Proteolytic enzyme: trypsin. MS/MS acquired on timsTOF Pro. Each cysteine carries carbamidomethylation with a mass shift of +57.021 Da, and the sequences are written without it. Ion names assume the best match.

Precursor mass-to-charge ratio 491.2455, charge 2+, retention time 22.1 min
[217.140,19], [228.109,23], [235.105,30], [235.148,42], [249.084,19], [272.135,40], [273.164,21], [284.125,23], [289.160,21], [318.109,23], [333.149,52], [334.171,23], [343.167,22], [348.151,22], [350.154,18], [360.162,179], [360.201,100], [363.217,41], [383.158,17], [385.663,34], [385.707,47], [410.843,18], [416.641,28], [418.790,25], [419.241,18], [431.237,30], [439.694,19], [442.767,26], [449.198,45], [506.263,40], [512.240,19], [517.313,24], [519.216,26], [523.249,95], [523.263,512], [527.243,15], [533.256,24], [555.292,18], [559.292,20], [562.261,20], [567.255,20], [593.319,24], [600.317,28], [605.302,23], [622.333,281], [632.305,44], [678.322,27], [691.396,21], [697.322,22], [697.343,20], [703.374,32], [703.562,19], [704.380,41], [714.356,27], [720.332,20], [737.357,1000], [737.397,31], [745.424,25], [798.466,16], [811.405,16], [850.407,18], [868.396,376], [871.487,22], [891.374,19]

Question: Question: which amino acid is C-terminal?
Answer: Arginine, R.

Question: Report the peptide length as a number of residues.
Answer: A total of 8 residues.

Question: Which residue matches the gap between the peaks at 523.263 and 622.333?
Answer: A gap of 99.070 fits valine (V), residue mass 99.068.

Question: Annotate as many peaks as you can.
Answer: 289.160 [y2 +NR]; 360.201 [y3 +A]; 523.263 [y4 +Y]; 622.333 [y5 +V]; 737.357 [y6 +D]; 868.396 [y7 +M]; 360.162 [b3 +LMD]; 272.135 [y2-17]; 343.167 [y3-17]; 605.302 [y5-17]; 720.332 [y6-17]; 217.140 [a2]

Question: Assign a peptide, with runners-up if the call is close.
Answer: LMDVYANR - very strong, 99%